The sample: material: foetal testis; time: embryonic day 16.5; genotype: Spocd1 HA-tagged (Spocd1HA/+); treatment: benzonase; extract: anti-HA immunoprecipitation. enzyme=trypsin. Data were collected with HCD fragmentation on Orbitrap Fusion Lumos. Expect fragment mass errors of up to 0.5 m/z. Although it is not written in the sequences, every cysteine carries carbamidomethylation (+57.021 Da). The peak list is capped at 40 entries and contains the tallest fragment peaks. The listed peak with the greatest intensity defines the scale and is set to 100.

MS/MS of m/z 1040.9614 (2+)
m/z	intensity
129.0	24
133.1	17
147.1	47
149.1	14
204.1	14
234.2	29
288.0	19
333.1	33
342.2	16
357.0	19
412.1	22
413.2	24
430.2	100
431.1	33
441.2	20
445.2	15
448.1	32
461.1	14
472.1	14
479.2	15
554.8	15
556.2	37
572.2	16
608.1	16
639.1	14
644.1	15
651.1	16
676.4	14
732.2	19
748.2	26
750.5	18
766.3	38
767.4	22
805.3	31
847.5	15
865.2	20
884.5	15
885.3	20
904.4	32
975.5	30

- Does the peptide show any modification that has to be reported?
  No modifications to list.

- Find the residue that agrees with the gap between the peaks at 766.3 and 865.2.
  Observed 98.9, residue mass 99.1, matched to valine (V).

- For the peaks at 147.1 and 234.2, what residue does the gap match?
  The residue matching the gap of 87.1 is serine (S), residue mass 87.0.

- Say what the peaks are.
  y1-H2O = 129.0 | y1 = 147.1 | y2 = 234.2 | b3 = 288.0 | y3 = 333.1 | y4-H2O or b4-H2O = 430.2 | b4 or y4 = 448.1 | b5 = 608.1 | y6 = 676.4 | b7-H2O = 748.2 | b7 = 766.3 | b7 isotope = 767.4 | y7 = 805.3 | b8 = 865.2 | y8 = 904.4 | y9 = 975.5

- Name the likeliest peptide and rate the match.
  DGDCCSAVIQAVEDLDVSK, probability 99%

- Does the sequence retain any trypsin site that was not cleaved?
  It has none.